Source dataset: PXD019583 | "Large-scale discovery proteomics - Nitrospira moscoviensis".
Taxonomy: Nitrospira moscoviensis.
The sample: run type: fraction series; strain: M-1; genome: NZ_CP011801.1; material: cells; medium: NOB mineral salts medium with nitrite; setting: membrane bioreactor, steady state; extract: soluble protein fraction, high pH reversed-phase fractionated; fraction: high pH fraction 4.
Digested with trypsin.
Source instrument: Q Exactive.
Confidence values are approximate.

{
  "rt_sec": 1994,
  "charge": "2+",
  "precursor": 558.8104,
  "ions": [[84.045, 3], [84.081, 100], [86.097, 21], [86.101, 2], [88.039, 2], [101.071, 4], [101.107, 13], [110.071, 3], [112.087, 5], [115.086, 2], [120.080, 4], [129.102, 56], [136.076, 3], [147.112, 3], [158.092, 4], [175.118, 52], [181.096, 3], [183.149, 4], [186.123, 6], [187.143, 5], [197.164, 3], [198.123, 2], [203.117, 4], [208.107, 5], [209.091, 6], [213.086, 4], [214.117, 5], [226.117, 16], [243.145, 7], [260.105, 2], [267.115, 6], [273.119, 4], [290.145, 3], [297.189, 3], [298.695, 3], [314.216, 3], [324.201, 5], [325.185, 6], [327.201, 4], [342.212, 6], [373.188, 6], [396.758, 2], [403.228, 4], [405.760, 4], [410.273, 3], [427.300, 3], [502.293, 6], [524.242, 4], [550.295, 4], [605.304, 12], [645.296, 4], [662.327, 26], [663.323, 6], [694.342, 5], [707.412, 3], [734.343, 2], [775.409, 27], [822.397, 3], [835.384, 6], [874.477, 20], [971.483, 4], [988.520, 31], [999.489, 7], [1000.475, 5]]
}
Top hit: KNVLC(cam)VIDR
Conf.: 99%
Elemental formula: C47H85N15O14S
Calculated mass: 1115.6121 Da
Mass error: -5.2 ppm
Backbone bonds with an ion: 8 of 8
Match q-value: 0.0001
Neutral mass: 1115.606 Da
Order not fixed by the main ion series: none
Assigned peaks: 84.081 is immonium K-NH3, 86.097 is immonium L/I, 88.039 is immonium D, 101.107 is a1, 112.087 is immonium R-NH3, 158.092 is y1-NH3, 175.118 is y1, 186.123 is internal NV-CO, 214.117 is internal NV, 226.117 is b2-NH3, 243.145 is b2, 260.105 is internal C(cam)V, 273.119 is y2-NH3, 290.145 is y2, 314.216 is a3, 324.201 is b3-H2O, 325.185 is b3-NH3, 327.201 is internal NVL, 342.212 is b3, 373.188 is internal VLC(cam), 403.228 is y3, 502.293 is y4, 550.295 is parent-NH3^2, 645.296 is y5-NH3, 662.327 is y5, 775.409 is y6, 874.477 is y7, 988.520 is y8